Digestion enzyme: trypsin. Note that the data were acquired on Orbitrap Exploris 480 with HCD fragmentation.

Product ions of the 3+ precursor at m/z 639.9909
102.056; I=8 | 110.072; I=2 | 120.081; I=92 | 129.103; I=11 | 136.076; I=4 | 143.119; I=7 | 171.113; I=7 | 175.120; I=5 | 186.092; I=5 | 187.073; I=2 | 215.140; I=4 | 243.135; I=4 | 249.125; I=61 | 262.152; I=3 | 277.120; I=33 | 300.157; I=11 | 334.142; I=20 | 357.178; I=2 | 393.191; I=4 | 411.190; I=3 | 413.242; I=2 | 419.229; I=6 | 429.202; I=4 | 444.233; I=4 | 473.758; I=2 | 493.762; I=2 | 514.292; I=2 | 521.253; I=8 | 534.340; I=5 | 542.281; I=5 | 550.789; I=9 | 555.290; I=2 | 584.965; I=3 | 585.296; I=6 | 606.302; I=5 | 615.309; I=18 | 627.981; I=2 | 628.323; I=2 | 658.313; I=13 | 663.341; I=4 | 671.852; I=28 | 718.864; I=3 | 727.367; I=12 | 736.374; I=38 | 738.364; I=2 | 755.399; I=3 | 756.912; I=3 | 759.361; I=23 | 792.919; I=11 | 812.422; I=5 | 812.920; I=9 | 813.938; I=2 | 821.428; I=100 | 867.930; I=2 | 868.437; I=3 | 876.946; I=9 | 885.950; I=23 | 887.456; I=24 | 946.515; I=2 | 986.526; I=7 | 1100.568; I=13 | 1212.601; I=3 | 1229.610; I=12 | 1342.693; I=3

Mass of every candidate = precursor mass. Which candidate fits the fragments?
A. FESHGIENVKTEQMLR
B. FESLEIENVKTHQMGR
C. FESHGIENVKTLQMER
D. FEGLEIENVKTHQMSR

D, namely FEGLEIENVKTHQMSR. b and y ions that find a matching peak: 4 for A, 4 for B, 4 for C and 22 for D.

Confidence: very high
Fragment matches: 821.428 is y14++ | 120.081 is imm(F) | 249.125 is a2 | 736.374 is y12++ | 277.120 is b2 | 671.852 is y11++ | 887.456 is y7 | 759.361 is y6 | 885.950 is y15++ | 334.142 is b3 | 615.309 is y10++ | 658.313 is y5 | 1100.568 is y9 | 727.367 is y12-H2O++ | 1229.610 is y10 | 300.157 is int. EGL | 792.919 is y13++ | 876.946 is y15-H2O++ | 550.789 is y9++ | 812.920 is y14-NH3++ | 102.056 is imm(E) | 521.253 is y4 | 171.113 is int. GL | 143.119 is int. GL-CO | 986.526 is y8 | 606.302 is y10-H2O++ | 175.120 is y1 | 812.422 is y14-H2O++ | 243.135 is int. LE | 393.191 is y3 | 429.202 is int. EGLE | 663.341 is y11-NH3++ | 215.140 is int. LE-CO | 444.233 is y7++ | 1342.693 is y11 | 262.152 is y2 | 357.178 is int. IEN | 493.762 is y8++ | 110.072 is imm(H) | 187.073 is int. EG | 413.242 is int. GLEI